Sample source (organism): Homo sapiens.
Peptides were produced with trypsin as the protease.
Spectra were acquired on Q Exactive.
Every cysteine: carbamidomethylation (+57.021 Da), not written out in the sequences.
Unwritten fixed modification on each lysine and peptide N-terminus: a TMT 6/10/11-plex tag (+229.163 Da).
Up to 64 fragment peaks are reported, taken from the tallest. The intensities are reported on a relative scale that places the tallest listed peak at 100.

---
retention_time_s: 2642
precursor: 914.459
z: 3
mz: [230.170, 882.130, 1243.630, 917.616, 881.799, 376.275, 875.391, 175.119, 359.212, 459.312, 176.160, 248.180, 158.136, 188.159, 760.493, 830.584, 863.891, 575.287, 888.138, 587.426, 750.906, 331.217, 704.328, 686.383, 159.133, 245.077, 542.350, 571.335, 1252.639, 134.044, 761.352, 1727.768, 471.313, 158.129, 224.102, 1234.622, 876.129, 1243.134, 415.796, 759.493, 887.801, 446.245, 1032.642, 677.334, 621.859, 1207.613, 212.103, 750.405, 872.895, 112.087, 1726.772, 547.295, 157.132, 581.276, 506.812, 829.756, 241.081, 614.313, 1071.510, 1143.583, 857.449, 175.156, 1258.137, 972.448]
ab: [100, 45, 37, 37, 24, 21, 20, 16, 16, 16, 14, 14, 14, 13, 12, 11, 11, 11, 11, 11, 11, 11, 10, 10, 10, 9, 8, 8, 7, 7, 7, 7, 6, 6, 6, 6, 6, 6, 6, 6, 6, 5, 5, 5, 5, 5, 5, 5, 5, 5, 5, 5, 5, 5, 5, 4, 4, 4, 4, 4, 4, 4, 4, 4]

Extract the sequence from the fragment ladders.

Converting the precursor at m/z 914.459 (3+) to neutral mass gives 2740.355 Da.

y ladder, read from the C-terminal end, beginning with water plus a proton (19.018):
y1 376.275: +357.257 = K(+229.16)
y3 830.584: +454.309 = a gap that could be K(+229.16) + P
y4 917.616: +87.032 = S
y5 1032.642: +115.026 = D
What is left from the last y ion to MH+: 1708.72 = a gap of unknown composition

b series read N-terminus first; origin at a proton (1.007):
b1 359.212: +358.205 = E with the terminal +229.16
b2 446.245: +87.033 = S
b3 575.287: +129.042 = E
b4 704.328: +129.041 = E
b5 761.352: +57.024 = G
b6 875.391: +114.039 = N
b7 972.448: +97.057 = P
b8 1071.510: +99.062 = V

The complement of y 1032.642 lies 638.22 from b 1071.510: a gap of unknown composition

Result: ESEEGNPV(638.22 Da)DS(454.309 Da)K, incomplete where a mass is shown.

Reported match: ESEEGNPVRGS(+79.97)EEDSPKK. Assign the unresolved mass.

638.22: RGS(+79.97)EE, 638.206 by calculation
454.309: PK(+229.16), 454.311 by calculation
Calculated mass 2740.353 Da; observed 2740.355 Da.

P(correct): 0.99
Explained peaks: 112.09 [Imm-R-NH3], 230.17 [tag ion], 331.22 [a1], 359.21 [b1], 376.28 [y1], 415.80 [y3^2], 446.25 [b2], 459.31 [y4^2], 542.35 [internal SPK], 547.30 [a3], 575.29 [b3], 614.31 [b9^2], 677.33 [b11-H3PO4^2], 704.33 [b4], 761.35 [b5], 830.58 [y3], 863.89 [b14-H3PO4^2], 875.39 [b6], 881.80 [parent-H3PO4^3], 882.13 [parent-H3PO4^3 13C], 917.62 [y4], 972.45 [b7], 1032.64 [y5], 1071.51 [b8], 1726.77 [b14-H3PO4], 1727.77 [b14-H3PO4 13C]